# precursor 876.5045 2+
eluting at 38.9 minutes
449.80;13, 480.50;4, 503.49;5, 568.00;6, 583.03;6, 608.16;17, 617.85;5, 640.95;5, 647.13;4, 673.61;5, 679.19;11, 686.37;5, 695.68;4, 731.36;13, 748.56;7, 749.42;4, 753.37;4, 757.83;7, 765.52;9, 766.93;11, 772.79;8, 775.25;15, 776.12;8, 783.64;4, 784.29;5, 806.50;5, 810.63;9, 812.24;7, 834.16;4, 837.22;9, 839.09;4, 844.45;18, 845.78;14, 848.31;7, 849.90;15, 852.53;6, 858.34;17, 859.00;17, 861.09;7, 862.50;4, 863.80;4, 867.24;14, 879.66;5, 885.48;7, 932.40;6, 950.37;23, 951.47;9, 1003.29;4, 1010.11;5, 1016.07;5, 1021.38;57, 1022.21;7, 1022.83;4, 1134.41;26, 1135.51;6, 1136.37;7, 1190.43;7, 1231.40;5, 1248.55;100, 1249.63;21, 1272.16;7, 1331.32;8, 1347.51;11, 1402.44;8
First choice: TTTTVNLAASLAYLGKK, 0.99
Mods: none
Theoretical neutral mass: 1750.9829 Da
Precursor mass error: +6.6 ppm
Explained intensity: 49%
Cleavages seen: 7 of 16
From protein: Sporulation initiation inhibitor protein Soj (C8U37_11312, A0A2T5IIF2)
Position in protein: 17-33
Measured neutral mass: 1750.994 Da
Annotated peaks:
  608.16 y(5)
  679.19 y(6)
  731.36 b(7)
  775.25 y(7)-NH3 or y(15)++
  784.29 b(8)-H2O
  867.24 precursor-H2O++
  950.37 y(9)
  951.47 y(9) 13C
  1021.38 y(10)
  1022.21 y(10) 13C
  1134.41 y(11)
  1135.51 y(11) 13C
  1248.55 y(12)
  1249.63 y(12) 13C
  1347.51 y(13)

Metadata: Origin (species): Trichococcus patagoniensis. Sample conditions: strain: DSM 18806T; material: cells; treatment: growth at 0 °C; extract: French press lysate, in-gel tryptic digest; fraction: gel slice d. The enzyme used for digestion was trypsin. For these measurements the instrument was LTQ Orbitrap and fragmentation was done by CID. Fragment masses are of low resolution, good to about 0.5 m/z.